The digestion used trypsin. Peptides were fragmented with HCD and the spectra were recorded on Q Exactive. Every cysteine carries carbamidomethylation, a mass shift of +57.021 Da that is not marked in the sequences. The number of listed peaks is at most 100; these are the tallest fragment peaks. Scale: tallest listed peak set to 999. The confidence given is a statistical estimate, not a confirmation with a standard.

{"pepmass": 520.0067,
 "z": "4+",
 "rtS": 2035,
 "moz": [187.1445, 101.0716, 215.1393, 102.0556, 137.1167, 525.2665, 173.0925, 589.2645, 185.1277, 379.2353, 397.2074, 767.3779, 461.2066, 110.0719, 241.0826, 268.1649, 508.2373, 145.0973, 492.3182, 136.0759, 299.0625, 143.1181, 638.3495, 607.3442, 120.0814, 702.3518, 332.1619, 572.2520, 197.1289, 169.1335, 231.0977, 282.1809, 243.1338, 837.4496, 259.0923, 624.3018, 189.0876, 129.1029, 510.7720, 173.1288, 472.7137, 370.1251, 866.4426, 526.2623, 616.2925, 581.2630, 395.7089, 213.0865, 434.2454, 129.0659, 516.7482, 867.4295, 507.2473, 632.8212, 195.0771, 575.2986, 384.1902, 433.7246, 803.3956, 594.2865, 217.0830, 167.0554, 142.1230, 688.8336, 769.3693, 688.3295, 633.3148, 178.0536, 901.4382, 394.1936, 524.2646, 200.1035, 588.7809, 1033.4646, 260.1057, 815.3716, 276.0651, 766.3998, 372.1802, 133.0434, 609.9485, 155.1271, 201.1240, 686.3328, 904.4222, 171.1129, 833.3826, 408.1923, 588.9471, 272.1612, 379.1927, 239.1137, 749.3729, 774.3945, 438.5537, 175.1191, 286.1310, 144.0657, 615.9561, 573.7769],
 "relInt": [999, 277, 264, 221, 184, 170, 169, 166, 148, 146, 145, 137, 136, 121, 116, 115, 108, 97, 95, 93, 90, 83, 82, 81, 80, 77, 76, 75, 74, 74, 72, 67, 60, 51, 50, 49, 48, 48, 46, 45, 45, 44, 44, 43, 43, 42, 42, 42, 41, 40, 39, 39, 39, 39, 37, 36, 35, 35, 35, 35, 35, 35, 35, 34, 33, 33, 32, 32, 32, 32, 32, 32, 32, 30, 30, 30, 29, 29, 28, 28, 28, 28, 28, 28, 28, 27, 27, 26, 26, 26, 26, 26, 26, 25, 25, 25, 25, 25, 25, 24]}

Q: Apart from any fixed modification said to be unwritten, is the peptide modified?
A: Yes, record a heavy SILAC label on K7, oxidation on M16 and a heavy SILAC label on R17.

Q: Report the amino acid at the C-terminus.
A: R = arginine.

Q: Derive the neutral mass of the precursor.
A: Multiplying (m/z − 1.00728) by 4 gives a neutral mass of 2075.998 Da.

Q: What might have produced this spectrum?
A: TLEEEAK[Label:13C(6)15N(2)]THEAQIQEM[Oxidation]R[Label:13C(6)15N(4)]
P(correct): 99%

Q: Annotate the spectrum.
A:
ion	m/z
y(1)	185.1277
y(2)	332.1619
y(3)	461.2066
y(4)	589.2645
y(5)	702.3518
y(7)	901.4382
y(14)(2+)	867.4295
b(2)	215.1393
b(9)(2+)	524.2646
b(10)(2+)	588.7809
b(11)(2+)	624.3018
b(12)(2+)	688.3295
y(2)-CH4SO	268.1649
y(3)-CH4SO	397.2074
y(4)-CH4SO	525.2665
y(4)-H2O(2+)	286.1310
y(5)-CH4SO	638.3495
y(7)-CH4SO	837.4496
b(2)-H2O	197.1289
a(2)	187.1445
Imm-Q	101.0716
Imm-E	102.0556
Imm-H	110.0719
b(12)(2+) iso1	688.8336

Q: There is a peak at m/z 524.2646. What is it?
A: m/z 524.2646 = b(9)(2+); the first 9 residues (TLEEEAKTH), charge 2+.

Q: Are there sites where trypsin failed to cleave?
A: Missed sites: 0.